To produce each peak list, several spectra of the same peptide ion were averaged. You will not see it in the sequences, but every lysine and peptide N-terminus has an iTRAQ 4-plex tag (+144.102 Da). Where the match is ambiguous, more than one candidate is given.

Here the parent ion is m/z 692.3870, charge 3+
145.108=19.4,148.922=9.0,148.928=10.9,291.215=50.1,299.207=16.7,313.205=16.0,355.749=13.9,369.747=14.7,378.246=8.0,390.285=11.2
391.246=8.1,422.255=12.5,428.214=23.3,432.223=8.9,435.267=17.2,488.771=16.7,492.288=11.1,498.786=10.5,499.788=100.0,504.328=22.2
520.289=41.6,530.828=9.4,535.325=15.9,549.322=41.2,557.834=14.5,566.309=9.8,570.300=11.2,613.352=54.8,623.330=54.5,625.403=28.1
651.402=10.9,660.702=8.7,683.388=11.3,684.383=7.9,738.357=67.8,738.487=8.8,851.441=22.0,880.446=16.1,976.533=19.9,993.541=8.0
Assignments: 145.108: cleaved tag; 291.215: y1; 313.205: b3(2+); 369.747: b4(2+); 422.255: y2; 435.267: b5(2+); 499.788: b6(2+); 549.322: b7(2+); 566.309: y4; 613.352: b8(2+); 623.330: y5; 625.403: b3; 738.487: b4
Rank 1: KAHIMEVQINGGSMK
Confidence: 99%
Runners-up: none
Modified residues: only the fixed ones; Elemental formula: C81[13C]9H155N24[15N]3O24S2; Calculated monoisotopic mass: 2074.1393 Da; Order taken from the database: K1-H3, I9-N10, G12-S13

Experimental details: The biological source of the sample is Plasmodium falciparum. For these spectra the fragmentation method was HCD.